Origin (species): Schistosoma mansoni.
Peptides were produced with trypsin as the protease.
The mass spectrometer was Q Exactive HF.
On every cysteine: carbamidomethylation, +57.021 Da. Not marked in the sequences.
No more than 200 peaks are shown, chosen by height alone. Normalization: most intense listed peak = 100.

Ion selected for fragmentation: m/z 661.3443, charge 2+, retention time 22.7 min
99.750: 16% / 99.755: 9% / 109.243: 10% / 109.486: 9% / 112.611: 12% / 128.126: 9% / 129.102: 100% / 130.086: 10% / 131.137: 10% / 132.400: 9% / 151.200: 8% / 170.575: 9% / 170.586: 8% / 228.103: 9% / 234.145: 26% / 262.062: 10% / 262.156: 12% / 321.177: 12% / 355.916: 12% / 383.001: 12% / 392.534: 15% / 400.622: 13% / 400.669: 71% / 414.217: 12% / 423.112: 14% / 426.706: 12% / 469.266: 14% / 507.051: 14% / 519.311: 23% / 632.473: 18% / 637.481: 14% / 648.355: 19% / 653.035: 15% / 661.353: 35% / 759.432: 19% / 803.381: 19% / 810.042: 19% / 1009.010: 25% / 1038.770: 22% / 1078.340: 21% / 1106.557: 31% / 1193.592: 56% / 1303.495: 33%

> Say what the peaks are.
  129.102 y1-H2O
  1193.592 y11
  1106.557 y10
  234.145 y2
  519.311 y5
  648.355 y6
  803.381 b7
  321.177 y3
  130.086 y1-NH3

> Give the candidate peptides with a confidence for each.
KSTEEVEVVSSK (firm, 99%)

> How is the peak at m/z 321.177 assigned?
The ion at m/z 321.177 is y3, corresponding to the last 3 residues (SSK), charge 1+.